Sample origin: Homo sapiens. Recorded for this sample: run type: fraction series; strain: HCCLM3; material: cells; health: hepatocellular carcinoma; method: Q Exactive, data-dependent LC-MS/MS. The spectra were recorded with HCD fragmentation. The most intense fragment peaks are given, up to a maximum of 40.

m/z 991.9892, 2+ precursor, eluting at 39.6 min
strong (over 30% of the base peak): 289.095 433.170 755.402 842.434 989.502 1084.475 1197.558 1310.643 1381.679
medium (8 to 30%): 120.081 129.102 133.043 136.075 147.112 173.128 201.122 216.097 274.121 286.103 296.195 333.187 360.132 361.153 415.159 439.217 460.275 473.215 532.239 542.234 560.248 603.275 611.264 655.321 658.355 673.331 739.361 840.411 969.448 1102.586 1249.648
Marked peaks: y1 = 147.112; y3 = 439.217; y5 = 611.264; y6 = 739.361; y7 = 840.411; y8 = 969.448; y9 = 1084.475; y10 = 1197.558; y11 = 1310.643; y12 = 1381.679; b2 = 201.122; b6 = 673.331; y1-H2O = 129.102; b3-H2O = 296.195; b6-H2O = 655.321; a2 = 173.128; internal C(+57.02)QA = 360.132; internal SLC(+57.02) = 361.153; internal LC(+57.02)QA = 473.215; C(cam) immonium = 133.043; Y immonium = 136.075
Call: ISLC(+57.02)QAILDETKGDYEK, 0.99
Modified residues: carbamidomethylation on C4
Precursor mass error: -1.4 ppm
Share of listed intensity explained: 50%
Taxon: Homo sapiens
Precursor neutral mass: 1981.964 Da
Residues the ladder does not order: I1-S2, L3-Q5, G13-D14, Y15-E16
Probably co-isolated: NTENC(+57.02)DFLFSPPEVTGR, charge 2, m/z 991.95; its peaks: b2 = 216.097; y3 = 333.187; y7 = 755.402; y8 = 842.434; y9 = 989.502; y10 = 1102.586; y11 = 1249.648